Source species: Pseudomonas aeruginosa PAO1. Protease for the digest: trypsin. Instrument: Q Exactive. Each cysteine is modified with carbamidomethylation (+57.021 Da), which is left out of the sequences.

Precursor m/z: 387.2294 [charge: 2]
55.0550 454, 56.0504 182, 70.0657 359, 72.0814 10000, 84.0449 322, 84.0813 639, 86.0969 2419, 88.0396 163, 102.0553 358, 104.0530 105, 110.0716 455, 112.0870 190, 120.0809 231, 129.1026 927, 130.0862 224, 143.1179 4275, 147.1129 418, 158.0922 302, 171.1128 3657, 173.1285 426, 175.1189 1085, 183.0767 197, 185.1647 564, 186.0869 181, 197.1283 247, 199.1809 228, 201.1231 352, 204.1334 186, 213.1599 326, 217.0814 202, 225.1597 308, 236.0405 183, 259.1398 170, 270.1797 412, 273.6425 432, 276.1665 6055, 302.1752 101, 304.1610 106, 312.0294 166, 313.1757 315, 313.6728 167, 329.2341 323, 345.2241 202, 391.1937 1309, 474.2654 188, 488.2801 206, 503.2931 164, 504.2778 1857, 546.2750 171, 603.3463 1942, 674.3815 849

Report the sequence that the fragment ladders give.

A neutral mass of 772.444 Da follows from the precursor at m/z 387.2294 with charge 2+.

y-ion ladder, read starting at the C-terminus, from H2O plus a proton (19.018):
y1 175.1189: +156.1011 = R
y2 276.1665: +101.0476 = T
y3 391.1937: +115.0272 = D
y4 504.2778: +113.0841 = L/I
y5 603.3463: +99.0685 = V
y6 674.3815: +71.0352 = A
Final y -> MH+: 99.07 = V

b series, N-terminal residue first, counted from a proton (1.007):
b2 171.1128: +170.1055 = a gap consistent with A + V, or G + L/I
b3 270.1797: +99.0669 = V

Peptide matched to the spectrum: VAVLDTR, computed mass 772.444 Da. The mass differences alone cannot distinguish L from I.

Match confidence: very strong
Ion assignments: 72.08 immonium V, 276.17 y2, 143.12 a2, 171.11 b2, 86.10 immonium L/I, 603.35 y5, 504.28 y4, 391.19 y3, 175.12 y1, 674.38 y6, 185.16 int(VL-28), 270.18 b3, 213.16 int(VL), 158.09 y1-17, 217.08 int(DT), 112.09 immonium R-17, 259.14 y2-17, 88.04 immonium D, 302.18 y5^2